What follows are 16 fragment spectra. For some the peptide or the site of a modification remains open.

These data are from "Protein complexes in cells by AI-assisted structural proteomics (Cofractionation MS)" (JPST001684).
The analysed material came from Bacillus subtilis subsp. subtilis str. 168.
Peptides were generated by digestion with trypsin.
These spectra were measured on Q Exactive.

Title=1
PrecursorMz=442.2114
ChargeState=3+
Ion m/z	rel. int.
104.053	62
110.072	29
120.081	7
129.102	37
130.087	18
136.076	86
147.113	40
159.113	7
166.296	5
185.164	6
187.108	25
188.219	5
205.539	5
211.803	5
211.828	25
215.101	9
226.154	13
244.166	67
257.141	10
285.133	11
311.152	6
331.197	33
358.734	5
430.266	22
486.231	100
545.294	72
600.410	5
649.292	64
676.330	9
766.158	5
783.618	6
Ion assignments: no ion series assigned
Best candidate: unknown
Observed mass: 1323.612 Da

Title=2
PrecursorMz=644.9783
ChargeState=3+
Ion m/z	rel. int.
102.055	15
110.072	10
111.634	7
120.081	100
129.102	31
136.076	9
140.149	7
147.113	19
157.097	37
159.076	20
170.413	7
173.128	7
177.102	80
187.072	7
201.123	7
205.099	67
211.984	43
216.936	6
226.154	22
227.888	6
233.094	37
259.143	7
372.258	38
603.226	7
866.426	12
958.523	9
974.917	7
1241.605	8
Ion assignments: 147.11 y1, 372.26 y3, 866.43 y7, 1241.61 y10, 205.10 b2, 129.10 y1-18, 177.10 a2, 159.08 int. TG, 173.13 int. VT-28, 187.07 int. GE, 201.12 int. VT, 226.15 int. PK, 102.06 immonium E, 120.08 immonium F, 136.08 immonium Y
Best candidate: GFVTGETFDLYDTDPKK
Probability correct: 90%
Chemical formula: C88H129N19O30
Monoisotopic mass: 1931.9153 Da
Precursor error: -1.1 ppm
Explained intensity: 70%
Observed mass: 1931.913 Da
Order not fixed by the main ion series: G1-F2, V3-T7, F8-L10, Y11-D14, P15-K16

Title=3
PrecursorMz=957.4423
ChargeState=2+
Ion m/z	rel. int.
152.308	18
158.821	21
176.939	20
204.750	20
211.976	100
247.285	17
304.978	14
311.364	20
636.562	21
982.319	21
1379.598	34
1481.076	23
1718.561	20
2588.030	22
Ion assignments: 1379.60 b14
Best candidate: AMADSSDGM(ox)NALAKQLM(ox)K
Probability correct: 10%
Alternatives: AM(ox)ADSSDGM(ox)NALAKQLMK (confidence 10%); AM(ox)ADSSDGMNALAKQLM(ox)K (confidence 10%)
These differ only in where the modification sits.
Observed mass: 1912.870 Da

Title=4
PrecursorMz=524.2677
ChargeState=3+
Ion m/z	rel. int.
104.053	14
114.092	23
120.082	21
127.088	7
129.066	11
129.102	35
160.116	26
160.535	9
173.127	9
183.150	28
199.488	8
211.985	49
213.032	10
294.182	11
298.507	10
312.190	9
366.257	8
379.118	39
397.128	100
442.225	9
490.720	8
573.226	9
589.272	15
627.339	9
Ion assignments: no ion series assigned
Best candidate: unassigned
Observed mass: 1569.781 Da

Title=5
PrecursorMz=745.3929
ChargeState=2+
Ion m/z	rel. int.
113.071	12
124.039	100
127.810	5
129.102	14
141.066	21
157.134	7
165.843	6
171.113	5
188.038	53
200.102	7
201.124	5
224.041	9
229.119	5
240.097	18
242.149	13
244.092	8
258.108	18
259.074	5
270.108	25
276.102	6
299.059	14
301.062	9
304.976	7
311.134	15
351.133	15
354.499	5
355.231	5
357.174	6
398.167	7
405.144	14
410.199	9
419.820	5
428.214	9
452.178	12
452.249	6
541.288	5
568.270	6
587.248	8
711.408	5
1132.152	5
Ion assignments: 229.12 b2, 357.17 b3, 428.21 b4, 541.29 b5, 129.10 y1-18, 410.20 b4-18, 201.12 a2
Best candidate: IDQAIEKFNFHK
Probability correct: 50%
Observed mass: 1488.771 Da

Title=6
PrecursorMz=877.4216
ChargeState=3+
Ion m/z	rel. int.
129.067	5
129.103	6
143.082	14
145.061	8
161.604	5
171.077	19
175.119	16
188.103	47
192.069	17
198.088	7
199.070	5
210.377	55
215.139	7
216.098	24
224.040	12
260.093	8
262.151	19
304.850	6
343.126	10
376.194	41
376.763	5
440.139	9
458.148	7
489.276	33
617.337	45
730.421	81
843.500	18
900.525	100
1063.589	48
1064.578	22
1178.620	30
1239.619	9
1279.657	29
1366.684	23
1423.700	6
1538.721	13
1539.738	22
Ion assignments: no ion series assigned
Best candidate: unidentified
Observed mass: 2629.243 Da

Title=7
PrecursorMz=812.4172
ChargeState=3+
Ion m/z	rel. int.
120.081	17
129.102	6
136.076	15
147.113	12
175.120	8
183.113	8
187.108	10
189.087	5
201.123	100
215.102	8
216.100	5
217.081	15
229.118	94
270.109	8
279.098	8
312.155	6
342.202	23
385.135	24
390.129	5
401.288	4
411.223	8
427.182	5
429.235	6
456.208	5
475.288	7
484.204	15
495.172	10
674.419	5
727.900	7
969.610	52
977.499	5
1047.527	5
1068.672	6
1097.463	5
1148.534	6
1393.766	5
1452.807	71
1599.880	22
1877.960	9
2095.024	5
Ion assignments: 147.11 y1, 1047.53 y18^2, 229.12 b2, 342.20 b3, 429.24 b4, 129.10 y1-18, 411.22 b4-18, 201.12 a2, 120.08 immonium F
Best candidate: DLLSIQDPSFLKNMSIDELEK
Probability correct: 60%
Observed mass: 2434.230 Da

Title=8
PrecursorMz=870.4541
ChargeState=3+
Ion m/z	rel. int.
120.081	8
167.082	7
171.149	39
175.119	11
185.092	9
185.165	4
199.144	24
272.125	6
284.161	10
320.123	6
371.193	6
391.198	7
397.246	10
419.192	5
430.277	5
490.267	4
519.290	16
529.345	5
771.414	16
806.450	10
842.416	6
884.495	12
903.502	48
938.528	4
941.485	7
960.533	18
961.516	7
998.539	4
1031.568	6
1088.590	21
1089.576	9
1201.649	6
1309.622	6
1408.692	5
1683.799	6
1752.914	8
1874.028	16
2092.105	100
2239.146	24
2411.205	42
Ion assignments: 1201.65 y12, 1309.62 b11, 1408.69 b12, 120.08 immonium F
Best candidate: (ac)-MNLFNTLTQGFVLGAANADKVTNK
Probability correct: 60%
Observed mass: 2608.340 Da

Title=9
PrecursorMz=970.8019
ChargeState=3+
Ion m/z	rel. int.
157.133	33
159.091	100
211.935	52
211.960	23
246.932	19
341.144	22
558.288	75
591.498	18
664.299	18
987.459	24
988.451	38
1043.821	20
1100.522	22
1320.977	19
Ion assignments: 558.29 y5, 987.46 y10, 1100.52 y11, 157.13 a2, 341.14 int. PQD, 159.09 immonium W
Best candidate: AISYATGVSTDNMTVLWLGNNGSPQDAK
Probability correct: 60%
Observed mass: 2909.384 Da

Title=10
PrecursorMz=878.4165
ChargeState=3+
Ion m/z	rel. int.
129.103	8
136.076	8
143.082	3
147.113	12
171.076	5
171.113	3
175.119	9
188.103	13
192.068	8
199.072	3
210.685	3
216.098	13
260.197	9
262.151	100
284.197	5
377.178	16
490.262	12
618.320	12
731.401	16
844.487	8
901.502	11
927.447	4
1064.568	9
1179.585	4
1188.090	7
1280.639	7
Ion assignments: no ion series assigned
Best candidate: no confident match
Observed mass: 2632.228 Da

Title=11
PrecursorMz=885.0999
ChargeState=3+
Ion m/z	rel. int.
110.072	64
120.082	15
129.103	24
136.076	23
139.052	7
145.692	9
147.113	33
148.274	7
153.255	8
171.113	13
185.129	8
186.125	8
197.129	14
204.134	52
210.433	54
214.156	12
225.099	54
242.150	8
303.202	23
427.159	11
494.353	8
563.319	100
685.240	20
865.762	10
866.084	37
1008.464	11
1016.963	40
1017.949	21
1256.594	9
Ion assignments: no ion series assigned
Best candidate: none found
Observed mass: 2652.278 Da

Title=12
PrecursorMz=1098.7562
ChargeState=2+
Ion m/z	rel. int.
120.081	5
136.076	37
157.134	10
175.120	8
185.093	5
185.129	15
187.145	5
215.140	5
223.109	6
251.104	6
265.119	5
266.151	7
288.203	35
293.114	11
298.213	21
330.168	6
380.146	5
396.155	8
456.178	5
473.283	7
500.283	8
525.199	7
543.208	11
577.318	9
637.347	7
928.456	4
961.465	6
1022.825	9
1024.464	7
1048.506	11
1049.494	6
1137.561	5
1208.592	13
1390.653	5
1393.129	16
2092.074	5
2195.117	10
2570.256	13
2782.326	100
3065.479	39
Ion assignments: no ion series assigned
Best candidate: no reliable match
Observed mass: 2195.498 Da

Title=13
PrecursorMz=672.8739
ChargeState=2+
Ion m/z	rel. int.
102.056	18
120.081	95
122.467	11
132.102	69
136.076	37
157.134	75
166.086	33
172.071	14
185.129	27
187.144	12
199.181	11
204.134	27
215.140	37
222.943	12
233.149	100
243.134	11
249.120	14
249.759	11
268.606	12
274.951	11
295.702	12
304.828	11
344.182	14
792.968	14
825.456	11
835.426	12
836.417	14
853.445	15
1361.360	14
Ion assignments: no ion series assigned
Best candidate: unknown
Observed mass: 1343.733 Da

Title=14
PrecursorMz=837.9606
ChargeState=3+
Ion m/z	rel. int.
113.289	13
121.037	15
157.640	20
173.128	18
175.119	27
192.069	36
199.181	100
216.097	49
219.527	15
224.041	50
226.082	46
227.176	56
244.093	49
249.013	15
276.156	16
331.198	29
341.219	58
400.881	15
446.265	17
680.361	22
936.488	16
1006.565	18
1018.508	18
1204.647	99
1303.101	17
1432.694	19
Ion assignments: no ion series assigned
Best candidate: no peptide assigned
Observed mass: 2510.860 Da

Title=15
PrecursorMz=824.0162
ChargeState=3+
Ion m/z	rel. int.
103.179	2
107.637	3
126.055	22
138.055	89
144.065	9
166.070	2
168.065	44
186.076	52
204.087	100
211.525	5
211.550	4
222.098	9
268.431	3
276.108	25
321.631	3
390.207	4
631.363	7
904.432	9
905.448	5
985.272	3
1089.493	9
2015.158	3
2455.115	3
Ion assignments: no ion series assigned
Best candidate: no peptide assigned
Observed mass: 2469.027 Da

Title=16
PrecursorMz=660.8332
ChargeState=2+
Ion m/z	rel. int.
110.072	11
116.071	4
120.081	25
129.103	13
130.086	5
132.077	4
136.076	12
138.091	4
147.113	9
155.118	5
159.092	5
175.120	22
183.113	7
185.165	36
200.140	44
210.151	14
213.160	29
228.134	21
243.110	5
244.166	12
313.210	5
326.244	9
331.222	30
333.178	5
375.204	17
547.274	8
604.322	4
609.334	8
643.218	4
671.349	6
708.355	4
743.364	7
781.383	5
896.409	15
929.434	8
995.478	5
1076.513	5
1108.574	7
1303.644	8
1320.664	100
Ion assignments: no ion series assigned
Best candidate: no confident match
Observed mass: 1319.652 Da